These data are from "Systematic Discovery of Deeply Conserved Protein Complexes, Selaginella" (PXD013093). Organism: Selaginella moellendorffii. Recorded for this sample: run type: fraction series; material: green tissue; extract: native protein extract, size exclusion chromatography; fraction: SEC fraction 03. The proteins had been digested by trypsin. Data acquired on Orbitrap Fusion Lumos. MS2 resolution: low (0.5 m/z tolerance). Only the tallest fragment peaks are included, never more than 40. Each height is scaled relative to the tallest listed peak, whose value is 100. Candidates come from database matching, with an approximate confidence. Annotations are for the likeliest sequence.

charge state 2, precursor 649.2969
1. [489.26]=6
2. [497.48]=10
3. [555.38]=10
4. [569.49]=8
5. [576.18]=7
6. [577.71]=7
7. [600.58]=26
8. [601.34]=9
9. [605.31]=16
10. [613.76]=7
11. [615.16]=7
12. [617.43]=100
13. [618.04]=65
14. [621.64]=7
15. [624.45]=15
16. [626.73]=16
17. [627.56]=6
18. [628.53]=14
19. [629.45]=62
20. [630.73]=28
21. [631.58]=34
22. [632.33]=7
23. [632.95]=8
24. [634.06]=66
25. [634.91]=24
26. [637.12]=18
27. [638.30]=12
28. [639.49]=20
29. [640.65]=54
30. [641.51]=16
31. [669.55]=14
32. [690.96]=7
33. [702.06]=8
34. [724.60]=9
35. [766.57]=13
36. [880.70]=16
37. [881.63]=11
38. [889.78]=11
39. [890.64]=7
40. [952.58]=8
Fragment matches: y(7) = 629.45; y(9) = 880.70; y(10)^2 = 497.48; b(5) = 669.55; b(8) = 952.58; y(8) or b(6) = 766.57; p-H2O^2 = 640.65; y(9) 13C = 881.63
Peptide call: [+42.0106]-M[+15.9949]DINHPGEGAAK
Probability correct: 99%
Modified residues: acetylation on the N-terminus and oxidation on M1 | Molecular formula: C53H84N16O20S | Monoisotopic mass: 1296.5769 Da | Mass error: +1.8 ppm | Matched intensity: 24% | Observed mass: 1296.579 Da | Order not fixed by the main ion series: M1-D2, N4-H5, P6-E8, G9-K12